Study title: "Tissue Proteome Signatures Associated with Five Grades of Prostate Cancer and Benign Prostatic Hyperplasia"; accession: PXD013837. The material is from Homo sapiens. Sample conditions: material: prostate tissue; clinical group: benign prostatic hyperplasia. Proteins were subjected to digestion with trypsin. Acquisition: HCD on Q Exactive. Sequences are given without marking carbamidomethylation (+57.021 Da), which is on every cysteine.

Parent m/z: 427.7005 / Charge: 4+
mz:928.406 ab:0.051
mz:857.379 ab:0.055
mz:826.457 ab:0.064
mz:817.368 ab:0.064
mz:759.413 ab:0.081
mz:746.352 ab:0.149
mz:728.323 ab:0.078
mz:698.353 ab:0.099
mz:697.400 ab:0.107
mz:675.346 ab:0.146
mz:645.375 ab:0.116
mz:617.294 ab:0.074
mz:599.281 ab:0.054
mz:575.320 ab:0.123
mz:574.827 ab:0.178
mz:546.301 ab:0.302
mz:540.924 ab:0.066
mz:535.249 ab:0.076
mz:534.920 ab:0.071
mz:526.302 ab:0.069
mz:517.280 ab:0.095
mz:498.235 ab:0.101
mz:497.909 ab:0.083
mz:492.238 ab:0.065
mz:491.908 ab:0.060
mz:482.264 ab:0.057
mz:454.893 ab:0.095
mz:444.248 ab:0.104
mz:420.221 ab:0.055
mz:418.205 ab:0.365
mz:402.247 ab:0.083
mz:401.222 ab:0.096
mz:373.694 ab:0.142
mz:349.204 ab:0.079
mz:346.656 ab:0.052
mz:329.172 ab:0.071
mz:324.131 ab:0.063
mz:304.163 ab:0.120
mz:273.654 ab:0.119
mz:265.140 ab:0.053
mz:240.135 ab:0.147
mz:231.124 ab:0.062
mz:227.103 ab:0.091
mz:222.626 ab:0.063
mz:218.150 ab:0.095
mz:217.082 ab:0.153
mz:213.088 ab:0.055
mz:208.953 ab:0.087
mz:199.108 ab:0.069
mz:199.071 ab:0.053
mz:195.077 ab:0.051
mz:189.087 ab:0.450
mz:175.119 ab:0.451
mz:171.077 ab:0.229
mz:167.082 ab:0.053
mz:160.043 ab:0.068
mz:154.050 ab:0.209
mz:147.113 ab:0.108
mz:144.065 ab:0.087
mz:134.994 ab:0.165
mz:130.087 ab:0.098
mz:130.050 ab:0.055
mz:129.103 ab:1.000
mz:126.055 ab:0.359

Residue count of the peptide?
A total of 14 residues.

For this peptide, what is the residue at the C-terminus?
R, arginine.

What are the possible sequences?
SEEERTTEAEKNER (99%)

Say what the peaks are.
y1 at 175.119, y2 at 304.163, y3 at 418.205, y4 at 546.301, y4++ at 273.654, y5 at 675.346, y6++ at 373.694, y11+++ at 454.893, y12++ at 746.352, y12+++ at 497.909, y13+++ at 540.924, b2 at 217.082, y4-NH3++ at 265.140, y5-H2O++ at 329.172, b2-H2O at 199.071, a2 at 189.087